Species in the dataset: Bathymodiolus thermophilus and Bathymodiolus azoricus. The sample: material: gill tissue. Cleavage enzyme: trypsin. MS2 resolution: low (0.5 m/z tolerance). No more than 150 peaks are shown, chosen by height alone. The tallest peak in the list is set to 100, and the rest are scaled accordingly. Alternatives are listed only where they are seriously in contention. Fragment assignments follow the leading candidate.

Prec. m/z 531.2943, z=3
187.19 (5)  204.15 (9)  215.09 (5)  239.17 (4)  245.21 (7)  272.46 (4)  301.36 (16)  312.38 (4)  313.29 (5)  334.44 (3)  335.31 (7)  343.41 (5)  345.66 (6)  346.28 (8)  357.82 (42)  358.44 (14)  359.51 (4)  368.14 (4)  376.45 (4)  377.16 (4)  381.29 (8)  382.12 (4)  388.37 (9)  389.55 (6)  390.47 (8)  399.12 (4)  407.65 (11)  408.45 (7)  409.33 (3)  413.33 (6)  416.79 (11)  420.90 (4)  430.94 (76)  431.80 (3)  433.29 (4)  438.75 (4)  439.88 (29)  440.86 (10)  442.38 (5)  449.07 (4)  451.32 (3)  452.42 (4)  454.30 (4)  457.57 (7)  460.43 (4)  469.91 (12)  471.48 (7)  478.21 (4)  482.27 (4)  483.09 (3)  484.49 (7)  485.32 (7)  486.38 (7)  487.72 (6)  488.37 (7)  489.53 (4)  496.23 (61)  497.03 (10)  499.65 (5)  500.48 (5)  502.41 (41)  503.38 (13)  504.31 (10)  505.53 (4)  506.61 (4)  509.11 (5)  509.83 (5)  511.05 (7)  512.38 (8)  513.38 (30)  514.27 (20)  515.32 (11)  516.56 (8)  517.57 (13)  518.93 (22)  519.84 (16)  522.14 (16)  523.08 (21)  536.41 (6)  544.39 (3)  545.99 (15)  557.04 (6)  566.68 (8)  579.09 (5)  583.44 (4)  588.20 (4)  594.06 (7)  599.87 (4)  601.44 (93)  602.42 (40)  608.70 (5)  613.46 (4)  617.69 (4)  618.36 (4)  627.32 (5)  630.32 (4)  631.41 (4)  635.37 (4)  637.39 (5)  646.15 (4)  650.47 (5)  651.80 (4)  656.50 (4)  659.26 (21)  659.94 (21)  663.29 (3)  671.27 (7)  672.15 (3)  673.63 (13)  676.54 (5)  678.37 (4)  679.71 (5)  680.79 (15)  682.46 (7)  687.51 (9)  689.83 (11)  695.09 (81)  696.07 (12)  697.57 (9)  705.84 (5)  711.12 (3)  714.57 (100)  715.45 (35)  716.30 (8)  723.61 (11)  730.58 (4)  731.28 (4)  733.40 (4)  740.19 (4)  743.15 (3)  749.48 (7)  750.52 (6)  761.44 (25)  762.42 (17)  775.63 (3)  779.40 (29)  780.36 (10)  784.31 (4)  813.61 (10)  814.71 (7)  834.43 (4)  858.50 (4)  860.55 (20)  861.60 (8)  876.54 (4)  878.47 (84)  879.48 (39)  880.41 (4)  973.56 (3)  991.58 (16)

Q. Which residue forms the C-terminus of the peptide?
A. That is lysine (K).

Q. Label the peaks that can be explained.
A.
204.15,y2
388.37,y4
502.41,y5
601.44,y6
301.36,y6++
714.57,y7
357.82,y7++
813.61,y8
407.65,y8++
678.37,b6
779.40,b7
878.47,b8
439.88,b8++
991.58,b9
496.23,b9++
545.99,b10++
695.09,b13++
723.61,b14++
761.44,b7-H2O
381.29,b7-H2O++
430.94,b8-H2O++
503.38,y5 isotope
602.42,y6 isotope
715.45,y7 isotope
780.36,b7 isotope
879.48,b8 isotope

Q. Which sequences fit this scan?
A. LTQGDYTVIVNLAGK
Probability correct: 99%
Next best: none

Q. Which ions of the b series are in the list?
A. b6, b7, b8, b9, b10, b13 and b14.

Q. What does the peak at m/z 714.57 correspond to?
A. m/z 714.57 represents y7, namely the last 7 residues (IVNLAGK), charge 1+.

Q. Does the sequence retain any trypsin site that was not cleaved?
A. Missed cleavages: none.